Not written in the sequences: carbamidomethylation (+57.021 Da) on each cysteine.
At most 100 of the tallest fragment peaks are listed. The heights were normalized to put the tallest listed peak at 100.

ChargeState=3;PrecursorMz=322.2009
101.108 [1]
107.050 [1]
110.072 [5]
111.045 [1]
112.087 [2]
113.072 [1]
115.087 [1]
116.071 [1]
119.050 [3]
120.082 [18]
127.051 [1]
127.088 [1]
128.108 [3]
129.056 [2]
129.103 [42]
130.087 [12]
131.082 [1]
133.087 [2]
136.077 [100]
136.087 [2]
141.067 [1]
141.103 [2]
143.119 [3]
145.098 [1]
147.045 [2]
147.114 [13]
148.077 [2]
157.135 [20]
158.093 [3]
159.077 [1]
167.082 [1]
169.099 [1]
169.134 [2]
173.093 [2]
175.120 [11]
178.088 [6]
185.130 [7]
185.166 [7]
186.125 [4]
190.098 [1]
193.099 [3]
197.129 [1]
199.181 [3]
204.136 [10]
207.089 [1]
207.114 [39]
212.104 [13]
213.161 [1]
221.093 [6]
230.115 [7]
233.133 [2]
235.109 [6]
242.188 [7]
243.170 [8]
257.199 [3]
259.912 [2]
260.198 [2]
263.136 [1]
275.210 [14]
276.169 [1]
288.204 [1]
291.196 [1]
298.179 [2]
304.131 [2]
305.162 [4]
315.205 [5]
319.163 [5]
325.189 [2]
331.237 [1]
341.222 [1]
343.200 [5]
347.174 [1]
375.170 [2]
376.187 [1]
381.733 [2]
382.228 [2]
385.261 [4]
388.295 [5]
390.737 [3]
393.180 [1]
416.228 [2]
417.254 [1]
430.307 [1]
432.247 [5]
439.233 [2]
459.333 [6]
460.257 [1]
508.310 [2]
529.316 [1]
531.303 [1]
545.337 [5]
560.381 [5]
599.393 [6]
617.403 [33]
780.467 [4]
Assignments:
- imm Y, 136.08
- y1-H2O, 129.10
- AY-CO internal, 207.11
- y6, 617.40
- a2, 157.14
- y2, 275.21
- y1, 147.11
- GTA-H2O internal, 212.10
- y1-NH3, 130.09
- b2, 185.13
- GTA internal, 230.12
- LK internal, 242.19
- y6-H2O, 599.39
- y4, 459.33
- YG internal, 221.09
- AY internal, 235.11
- y5, 560.38
- GTAL internal, 343.20
- y3, 388.30
- y7, 780.47
- y7 2+, 390.74
- y2-H2O, 257.20
- YG-CO internal, 193.10
- y7-H2O 2+, 381.73
- y7-NH3 2+, 382.23
- TA internal, 173.09
- imm K, 101.11
- GT-CO internal, 131.08
- GT-H2O internal, 141.07
- AYGT internal, 393.18
- TA-CO internal, 145.10
- y8-H2O 2+, 417.25
- GT internal, 159.08
Best hit: LAYGTALKK, 99%
Mods: none
Molecular formula: C45H77N11O12
Theoretical neutral mass: 963.5753 Da
Mass error: +5.7 ppm
Cleavages seen: 7 of 8
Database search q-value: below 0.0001
Protein: transketolase (692848, Q2F645)
Location: 319-327
Taxon: Bombyx mori
Stretches of unproven order: L1-A2

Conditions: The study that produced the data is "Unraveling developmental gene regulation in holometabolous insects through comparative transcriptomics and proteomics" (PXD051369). The biological source of the sample is Bombyx mori. Recorded for this sample: material: whole animal; time: egg, freshly laid (white); stage: egg. Peptides were generated by digestion with trypsin. The fragmentation method was HCD, and the measurements were made on Orbitrap Exploris 480.